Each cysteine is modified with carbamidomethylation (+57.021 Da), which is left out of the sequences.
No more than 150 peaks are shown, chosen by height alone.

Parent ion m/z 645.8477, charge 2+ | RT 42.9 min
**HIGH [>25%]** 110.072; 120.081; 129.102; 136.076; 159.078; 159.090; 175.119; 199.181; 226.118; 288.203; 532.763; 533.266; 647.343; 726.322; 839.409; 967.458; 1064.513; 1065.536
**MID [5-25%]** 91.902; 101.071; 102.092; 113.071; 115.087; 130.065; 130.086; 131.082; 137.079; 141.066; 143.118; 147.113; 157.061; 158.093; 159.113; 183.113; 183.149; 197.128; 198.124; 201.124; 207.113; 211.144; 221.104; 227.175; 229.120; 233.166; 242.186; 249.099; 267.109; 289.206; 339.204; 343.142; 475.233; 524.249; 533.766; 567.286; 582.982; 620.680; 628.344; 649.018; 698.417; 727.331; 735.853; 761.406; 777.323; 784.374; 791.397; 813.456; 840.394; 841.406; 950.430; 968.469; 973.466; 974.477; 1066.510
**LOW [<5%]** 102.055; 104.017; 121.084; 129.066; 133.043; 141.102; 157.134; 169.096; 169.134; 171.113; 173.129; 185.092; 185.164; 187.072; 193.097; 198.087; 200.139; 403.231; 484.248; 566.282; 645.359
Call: ILPQICYDLR
Conf.: 0.99
Mods: only the fixed ones; Molecular formula: C58H95N15O16S; Calculated mass: 1289.6802 Da; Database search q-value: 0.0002; Order not shown by the fragments: C6-Y7
Fragment ions: 175.119 is y1; 288.203 is y2; 403.231 is y3; 726.322 is y5; 839.409 is y6; 967.458 is y7; 1064.513 is y8; 532.763 is y8²⁺; 227.175 is b2; 158.093 is y1-NH3; 950.430 is y7-NH3; 475.233 is y7-H2O²⁺; 524.249 is y8-NH3²⁺; 199.181 is a2; 339.204 is int. LPQ; 777.323 is int. PQICYD; 101.071 is Imm-Q; 133.043 is Imm-C(cam); 136.076 is Imm-Y; 137.079 is Imm-Y+i; 289.206 is y2+i; 533.266 is y8²⁺+i; 533.766 is y8²⁺+2i; 727.331 is y5+i; 968.469 is y7+i

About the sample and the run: Proteolysis: trypsin. Measured on Q Exactive HF (HCD).